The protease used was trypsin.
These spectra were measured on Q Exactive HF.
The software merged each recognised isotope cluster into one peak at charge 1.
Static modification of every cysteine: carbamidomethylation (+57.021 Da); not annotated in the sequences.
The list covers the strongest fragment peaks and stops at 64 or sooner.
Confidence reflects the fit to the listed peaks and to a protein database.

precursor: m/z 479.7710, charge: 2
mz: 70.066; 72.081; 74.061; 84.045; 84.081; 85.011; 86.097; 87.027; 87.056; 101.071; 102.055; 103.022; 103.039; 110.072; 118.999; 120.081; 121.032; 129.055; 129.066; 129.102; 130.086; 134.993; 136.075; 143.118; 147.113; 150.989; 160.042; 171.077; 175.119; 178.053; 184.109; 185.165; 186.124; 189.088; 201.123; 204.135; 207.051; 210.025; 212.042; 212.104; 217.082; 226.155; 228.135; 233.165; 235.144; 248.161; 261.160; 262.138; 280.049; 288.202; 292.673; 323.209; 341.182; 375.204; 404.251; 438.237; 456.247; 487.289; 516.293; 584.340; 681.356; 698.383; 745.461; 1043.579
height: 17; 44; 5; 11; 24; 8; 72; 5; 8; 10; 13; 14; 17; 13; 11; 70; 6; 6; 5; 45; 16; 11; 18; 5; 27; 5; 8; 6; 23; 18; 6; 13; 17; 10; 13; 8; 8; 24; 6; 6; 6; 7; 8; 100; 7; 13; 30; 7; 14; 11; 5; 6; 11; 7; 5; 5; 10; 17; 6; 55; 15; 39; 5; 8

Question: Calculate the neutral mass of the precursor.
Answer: Evaluating 2 × (m/z − 1.00728) gives 957.527 Da.

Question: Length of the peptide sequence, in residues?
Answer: Length: 8 residues.

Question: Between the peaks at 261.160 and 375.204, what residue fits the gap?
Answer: Peak-to-peak difference 114.044; matches asparagine (N), residue mass 114.043.

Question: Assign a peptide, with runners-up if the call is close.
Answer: FINPPKDK (prob. 99%)

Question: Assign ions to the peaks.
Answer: y1 = 147.113; y2 = 262.138; y4 = 487.289; y5 = 584.340; y5^2 = 292.673; y6 = 698.383; b2 = 261.160; b3 = 375.204; y1-18 = 129.102; y1-17 = 130.086; y4-18^2 = 235.144; y6-17 = 681.356; y6-17^2 = 341.182; a2 = 233.165; int(NP-28) = 184.109; int(NP) = 212.104; int(PK) = 226.155; int(IN) = 228.135; int(PPK) = 323.209; int(PPKD) = 438.237; immonium P = 70.066; immonium K-17 = 84.081; immonium L/I = 86.097; immonium N = 87.056; immonium F = 120.081